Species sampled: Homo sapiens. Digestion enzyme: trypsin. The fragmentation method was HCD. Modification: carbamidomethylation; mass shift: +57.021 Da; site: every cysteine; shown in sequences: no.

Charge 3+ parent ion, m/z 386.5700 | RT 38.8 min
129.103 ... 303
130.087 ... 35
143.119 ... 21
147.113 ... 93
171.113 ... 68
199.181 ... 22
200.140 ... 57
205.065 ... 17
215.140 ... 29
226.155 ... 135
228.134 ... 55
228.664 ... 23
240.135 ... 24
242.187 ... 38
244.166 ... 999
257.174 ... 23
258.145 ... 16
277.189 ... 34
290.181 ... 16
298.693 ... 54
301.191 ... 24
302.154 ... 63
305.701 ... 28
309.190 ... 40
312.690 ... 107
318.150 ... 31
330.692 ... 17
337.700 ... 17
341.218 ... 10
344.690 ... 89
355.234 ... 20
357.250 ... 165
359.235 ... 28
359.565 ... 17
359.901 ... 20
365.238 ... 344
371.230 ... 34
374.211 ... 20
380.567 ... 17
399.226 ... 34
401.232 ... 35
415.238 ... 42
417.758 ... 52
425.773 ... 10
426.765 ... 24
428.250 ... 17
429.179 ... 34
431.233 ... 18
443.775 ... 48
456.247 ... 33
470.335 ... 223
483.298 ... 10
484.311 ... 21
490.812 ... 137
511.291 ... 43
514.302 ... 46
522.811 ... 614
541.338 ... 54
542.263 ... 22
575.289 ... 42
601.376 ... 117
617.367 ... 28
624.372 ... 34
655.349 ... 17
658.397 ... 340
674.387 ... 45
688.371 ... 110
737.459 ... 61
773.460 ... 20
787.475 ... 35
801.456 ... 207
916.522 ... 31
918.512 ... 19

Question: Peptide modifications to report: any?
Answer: Yes. Modification entry: oxidation on M6.

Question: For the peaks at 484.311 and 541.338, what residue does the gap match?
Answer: Delta = 57.027; match: glycine (G) (residue mass 57.021).

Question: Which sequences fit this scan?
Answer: IKELGM[Oxidation]LIPK
Confidence: 0.99
Other contenders: none in contention

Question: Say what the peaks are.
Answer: y1 at 147.113, y2 at 244.166, y3 at 357.250, y4 at 470.335, y5 at 617.367, y5^2 at 309.190, y6 at 674.387, y6^2 at 337.700, y7 at 787.475, y8 at 916.522, y9^2 at 522.811, b2 at 242.187, b3 at 371.230, b4 at 484.311, b5 at 541.338, b6 at 688.371, b6^2 at 344.690, b7 at 801.456, b7^2 at 401.232, y1-H2O at 129.103, y1-NH3 at 130.087, y2-H2O at 226.155, y5-CH4SO^2 at 277.189, y6-CH4SO^2 at 305.701, y9-CH4SO^2 at 490.812, y9-NH3^2 at 514.302, b6-CH4SO at 624.372, b7-CH4SO at 737.459, a7 at 773.460, p-CH4SO^3 at 365.238, p-H2O^3 at 380.567, int(LG-CO) at 143.119, int(LG) at 171.113, int(GM[Oxidation]) at 205.065, int(KE-H2O) at 240.135, int(KE) at 258.145, int(LGM[Oxidation]) at 318.150, int(M[Oxidation]LI) at 374.211, int(KELG) at 428.250, int(LGM[Oxidation]L) at 431.233

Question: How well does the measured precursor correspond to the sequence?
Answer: Error in ppm: -0.7 (calculated m/z 386.5703).

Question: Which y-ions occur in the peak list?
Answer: y1, y2, y3, y4, y5, y6, y7, y8 and y9.